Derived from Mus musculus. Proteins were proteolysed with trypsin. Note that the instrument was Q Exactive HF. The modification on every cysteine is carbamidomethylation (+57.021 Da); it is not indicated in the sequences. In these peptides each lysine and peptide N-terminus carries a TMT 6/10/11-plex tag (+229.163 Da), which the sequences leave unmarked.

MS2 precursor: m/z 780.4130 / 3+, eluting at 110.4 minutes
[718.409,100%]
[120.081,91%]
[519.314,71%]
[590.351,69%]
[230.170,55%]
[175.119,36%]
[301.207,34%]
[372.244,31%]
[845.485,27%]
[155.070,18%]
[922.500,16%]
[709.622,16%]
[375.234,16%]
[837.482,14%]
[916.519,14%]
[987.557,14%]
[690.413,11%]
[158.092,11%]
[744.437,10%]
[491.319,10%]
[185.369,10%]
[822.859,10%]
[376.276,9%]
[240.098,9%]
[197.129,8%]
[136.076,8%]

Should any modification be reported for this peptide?
No, there is none to report.

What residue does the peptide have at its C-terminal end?
That is arginine (R).

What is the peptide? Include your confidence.
  AAFAQFGSDLDAATQQLLSR (99%)

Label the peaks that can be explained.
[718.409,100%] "b5"
[120.081,91%] "imm(F)"
[519.314,71%] "b3"
[590.351,69%] "b4"
[230.170,55%] "whole tag"
[175.119,36%] "y1"
[301.207,34%] "b1"
[372.244,31%] "b2"
[845.485,27%] "y7"
[155.070,18%] "?"
[922.500,16%] "b7"
[709.622,16%] "?"
[375.234,16%] "y3"
[837.482,14%] "?"
[916.519,14%] "y8"
[987.557,14%] "y9"
[690.413,11%] "a5"
[158.092,11%] "y1-NH3"
[744.437,10%] "y6"
[491.319,10%] "a3"
[185.369,10%] "?"
[822.859,10%] "?"
[376.276,9%] "?"
[240.098,9%] "?"
[197.129,8%] "?"
[136.076,8%] "?"

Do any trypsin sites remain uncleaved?
None present.

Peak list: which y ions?
y1, y3, y6, y7, y8 and y9.

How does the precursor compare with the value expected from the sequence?
m/z calculated: 780.4113. Resulting error: +2.2 ppm.